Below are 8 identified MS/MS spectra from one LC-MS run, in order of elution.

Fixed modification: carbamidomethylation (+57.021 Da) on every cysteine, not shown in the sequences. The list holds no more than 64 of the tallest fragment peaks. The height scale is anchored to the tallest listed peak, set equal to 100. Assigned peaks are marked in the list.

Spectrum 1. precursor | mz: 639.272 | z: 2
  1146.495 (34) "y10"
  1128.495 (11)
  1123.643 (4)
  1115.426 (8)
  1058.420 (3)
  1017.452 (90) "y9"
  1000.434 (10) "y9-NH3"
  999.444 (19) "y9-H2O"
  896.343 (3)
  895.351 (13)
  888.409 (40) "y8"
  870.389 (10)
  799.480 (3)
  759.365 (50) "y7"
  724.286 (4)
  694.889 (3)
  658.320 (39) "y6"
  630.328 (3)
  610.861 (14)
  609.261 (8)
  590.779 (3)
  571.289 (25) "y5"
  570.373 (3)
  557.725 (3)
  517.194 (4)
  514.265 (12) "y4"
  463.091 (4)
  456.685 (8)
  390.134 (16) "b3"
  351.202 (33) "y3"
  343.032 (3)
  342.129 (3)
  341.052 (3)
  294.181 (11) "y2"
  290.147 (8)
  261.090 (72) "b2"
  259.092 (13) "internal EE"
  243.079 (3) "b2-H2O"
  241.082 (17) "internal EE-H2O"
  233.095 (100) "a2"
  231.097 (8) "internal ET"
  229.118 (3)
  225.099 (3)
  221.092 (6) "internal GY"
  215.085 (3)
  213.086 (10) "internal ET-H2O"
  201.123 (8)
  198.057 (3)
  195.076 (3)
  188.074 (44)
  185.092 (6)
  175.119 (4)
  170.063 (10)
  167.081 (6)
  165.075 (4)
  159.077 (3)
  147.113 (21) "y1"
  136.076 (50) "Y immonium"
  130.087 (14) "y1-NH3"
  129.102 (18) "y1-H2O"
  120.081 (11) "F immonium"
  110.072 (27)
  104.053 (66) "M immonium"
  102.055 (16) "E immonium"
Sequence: MEEETSGYGFK [near certain]
Residues the ladder does not order: none

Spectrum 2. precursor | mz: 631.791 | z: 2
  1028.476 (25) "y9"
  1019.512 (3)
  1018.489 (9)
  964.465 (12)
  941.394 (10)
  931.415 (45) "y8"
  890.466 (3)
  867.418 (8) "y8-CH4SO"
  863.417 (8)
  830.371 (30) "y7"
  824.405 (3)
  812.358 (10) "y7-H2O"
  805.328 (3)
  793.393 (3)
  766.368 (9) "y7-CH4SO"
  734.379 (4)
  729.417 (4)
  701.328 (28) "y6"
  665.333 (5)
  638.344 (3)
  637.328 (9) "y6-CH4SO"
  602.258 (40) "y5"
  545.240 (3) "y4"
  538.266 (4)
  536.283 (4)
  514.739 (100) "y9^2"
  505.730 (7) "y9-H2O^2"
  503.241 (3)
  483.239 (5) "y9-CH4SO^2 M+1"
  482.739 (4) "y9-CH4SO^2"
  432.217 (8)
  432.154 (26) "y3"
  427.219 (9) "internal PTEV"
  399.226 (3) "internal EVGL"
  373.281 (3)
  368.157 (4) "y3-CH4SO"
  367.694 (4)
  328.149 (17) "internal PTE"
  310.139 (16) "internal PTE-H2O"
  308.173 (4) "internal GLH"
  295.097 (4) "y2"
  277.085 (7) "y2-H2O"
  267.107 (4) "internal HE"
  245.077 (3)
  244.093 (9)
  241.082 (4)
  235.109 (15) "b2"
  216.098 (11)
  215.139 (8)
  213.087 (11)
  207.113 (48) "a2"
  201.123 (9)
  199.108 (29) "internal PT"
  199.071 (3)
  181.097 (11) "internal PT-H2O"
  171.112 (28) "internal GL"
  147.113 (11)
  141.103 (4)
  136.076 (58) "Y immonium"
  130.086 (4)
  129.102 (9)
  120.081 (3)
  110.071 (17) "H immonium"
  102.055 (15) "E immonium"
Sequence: YAPTEVGLHEM(+15.99) [near certain]
Residues the ladder does not order: Y1-A2, E10-M11

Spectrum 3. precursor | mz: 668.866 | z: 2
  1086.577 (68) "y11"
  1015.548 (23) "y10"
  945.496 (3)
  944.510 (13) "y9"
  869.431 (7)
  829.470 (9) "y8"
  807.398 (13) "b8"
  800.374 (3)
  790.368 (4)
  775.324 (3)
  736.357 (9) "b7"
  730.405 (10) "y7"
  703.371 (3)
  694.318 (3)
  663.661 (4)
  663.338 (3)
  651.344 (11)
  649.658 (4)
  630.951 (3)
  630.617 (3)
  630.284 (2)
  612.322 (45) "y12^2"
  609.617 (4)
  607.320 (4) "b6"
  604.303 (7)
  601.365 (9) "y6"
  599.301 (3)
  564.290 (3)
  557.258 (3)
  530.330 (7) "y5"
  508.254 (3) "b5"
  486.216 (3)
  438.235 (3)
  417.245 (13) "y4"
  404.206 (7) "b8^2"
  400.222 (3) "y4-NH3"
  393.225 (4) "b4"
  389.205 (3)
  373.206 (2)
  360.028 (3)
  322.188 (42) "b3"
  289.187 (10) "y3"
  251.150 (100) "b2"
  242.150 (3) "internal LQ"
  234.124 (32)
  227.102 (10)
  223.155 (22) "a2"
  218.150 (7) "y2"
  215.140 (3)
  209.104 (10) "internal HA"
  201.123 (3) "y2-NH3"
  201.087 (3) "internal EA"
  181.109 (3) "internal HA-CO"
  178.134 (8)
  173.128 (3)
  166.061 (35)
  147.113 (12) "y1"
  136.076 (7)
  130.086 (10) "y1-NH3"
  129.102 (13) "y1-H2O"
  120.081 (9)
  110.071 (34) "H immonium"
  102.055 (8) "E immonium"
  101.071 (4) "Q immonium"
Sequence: LHAADVEALQAAK [near certain]
Residues the ladder does not order: none

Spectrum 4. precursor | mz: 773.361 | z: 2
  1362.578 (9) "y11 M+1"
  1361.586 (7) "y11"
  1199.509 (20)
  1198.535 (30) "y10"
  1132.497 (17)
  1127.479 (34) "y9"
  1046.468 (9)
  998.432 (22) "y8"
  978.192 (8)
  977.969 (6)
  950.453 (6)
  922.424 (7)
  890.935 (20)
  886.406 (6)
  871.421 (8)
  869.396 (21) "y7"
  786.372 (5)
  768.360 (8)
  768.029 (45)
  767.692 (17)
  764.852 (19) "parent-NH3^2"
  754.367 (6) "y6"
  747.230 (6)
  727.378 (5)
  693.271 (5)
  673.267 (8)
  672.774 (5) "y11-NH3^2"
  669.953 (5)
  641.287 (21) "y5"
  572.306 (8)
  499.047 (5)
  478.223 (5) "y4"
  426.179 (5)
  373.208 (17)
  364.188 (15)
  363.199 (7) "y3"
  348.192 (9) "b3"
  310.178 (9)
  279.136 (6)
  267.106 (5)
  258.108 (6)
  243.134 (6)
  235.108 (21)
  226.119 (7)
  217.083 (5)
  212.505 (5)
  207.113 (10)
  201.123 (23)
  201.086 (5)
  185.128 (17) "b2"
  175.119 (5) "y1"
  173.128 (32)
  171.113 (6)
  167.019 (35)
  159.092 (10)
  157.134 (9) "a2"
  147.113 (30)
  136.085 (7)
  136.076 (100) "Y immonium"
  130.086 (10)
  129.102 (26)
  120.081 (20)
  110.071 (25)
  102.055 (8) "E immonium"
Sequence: LAYAEEDIYDTSR [near certain]
Residues the ladder does not order: L1-A2, T11-S12

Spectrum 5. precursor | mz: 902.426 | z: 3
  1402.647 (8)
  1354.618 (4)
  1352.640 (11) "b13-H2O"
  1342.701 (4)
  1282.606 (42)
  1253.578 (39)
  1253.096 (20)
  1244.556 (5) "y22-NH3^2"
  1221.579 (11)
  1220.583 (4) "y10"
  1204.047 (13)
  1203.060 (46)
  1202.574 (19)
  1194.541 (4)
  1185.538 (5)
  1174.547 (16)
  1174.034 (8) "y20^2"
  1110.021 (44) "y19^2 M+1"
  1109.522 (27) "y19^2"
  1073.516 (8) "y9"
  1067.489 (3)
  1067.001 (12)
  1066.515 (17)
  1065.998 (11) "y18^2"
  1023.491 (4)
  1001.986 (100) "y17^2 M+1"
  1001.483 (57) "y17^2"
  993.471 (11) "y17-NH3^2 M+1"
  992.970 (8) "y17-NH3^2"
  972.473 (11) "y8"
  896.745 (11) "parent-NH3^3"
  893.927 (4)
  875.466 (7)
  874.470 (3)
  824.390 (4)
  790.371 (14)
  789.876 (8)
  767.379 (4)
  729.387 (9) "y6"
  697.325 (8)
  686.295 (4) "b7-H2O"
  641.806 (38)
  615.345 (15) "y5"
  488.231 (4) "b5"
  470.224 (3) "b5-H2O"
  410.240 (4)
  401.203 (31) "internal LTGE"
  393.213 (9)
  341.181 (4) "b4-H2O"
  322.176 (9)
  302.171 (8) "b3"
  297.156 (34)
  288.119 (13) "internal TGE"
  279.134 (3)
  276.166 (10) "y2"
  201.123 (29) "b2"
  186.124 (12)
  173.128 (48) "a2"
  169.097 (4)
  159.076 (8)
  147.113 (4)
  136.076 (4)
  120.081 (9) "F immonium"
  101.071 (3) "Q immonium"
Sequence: SLTGESEPQTRSPDFTNENPLETR [near certain]
Residues the ladder does not order: S1-L2, P8-D14, N17-E18, P20-E22, T23-R24

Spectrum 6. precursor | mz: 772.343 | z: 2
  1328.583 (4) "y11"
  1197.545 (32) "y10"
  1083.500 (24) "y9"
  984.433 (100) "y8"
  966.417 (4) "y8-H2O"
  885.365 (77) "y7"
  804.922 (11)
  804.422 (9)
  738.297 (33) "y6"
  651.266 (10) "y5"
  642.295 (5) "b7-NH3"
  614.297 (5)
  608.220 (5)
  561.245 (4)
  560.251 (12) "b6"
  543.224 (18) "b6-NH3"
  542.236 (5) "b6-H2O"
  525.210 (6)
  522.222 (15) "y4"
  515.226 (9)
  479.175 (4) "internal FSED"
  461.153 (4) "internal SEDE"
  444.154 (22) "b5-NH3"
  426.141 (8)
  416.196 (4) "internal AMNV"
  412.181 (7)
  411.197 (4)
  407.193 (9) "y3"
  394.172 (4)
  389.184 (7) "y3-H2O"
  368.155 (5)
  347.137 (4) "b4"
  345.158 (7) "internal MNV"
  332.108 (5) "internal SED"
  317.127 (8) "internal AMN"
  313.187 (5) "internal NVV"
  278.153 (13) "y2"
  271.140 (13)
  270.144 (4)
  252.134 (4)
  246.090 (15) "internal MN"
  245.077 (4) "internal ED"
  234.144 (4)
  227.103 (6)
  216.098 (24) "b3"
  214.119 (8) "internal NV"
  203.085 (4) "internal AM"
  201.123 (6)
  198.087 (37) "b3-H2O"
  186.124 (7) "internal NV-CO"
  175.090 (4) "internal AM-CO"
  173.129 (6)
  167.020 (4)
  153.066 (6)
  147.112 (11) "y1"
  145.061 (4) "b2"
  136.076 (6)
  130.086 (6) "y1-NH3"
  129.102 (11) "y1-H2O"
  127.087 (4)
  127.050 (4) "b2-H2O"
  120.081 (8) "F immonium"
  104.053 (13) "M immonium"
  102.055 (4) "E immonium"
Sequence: GSAMNVVFSEDEMK [near certain]
Residues the ladder does not order: G1-S2

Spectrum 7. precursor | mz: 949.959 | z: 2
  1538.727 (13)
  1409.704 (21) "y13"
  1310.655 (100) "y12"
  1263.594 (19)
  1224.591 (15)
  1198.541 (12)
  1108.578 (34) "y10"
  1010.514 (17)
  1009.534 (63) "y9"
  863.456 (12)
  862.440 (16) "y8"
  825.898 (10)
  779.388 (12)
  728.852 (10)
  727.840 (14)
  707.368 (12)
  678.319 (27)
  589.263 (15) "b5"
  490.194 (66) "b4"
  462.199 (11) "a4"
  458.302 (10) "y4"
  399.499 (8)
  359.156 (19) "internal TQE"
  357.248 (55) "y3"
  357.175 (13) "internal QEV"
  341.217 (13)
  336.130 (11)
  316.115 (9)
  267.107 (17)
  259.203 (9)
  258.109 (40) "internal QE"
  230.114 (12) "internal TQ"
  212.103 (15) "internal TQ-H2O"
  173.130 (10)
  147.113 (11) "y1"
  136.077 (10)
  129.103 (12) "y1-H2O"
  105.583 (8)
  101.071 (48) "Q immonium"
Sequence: MTQEVSDVFSDTTTPIK [near certain]
Residues the ladder does not order: M1-E4, S6-D7, S10-T13, P15-I16

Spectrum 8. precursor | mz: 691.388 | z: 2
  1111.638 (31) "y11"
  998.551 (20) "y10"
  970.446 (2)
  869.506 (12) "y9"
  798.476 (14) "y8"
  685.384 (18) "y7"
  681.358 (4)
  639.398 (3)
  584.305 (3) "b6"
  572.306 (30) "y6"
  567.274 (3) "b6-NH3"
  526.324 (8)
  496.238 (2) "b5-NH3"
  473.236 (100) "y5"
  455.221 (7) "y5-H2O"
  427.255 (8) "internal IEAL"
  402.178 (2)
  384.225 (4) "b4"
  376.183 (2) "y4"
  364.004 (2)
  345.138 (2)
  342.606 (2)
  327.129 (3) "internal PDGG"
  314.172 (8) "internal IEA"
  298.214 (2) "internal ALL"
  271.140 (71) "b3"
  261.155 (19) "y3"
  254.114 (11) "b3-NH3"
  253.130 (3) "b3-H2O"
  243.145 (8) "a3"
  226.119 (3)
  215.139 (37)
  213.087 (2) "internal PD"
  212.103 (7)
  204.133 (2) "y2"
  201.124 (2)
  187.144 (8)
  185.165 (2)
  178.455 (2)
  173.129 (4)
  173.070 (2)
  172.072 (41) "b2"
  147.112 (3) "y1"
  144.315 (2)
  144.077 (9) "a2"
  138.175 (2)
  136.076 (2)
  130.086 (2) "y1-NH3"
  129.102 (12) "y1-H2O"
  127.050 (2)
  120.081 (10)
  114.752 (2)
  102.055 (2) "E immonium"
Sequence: NGVIEALLVPDGGK [near certain]
Residues the ladder does not order: N1-G2

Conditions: Organism(s): Homo sapiens. Sample conditions: method: Q Exactive, LC-MS/MS. Spectra were acquired by HCD fragmentation.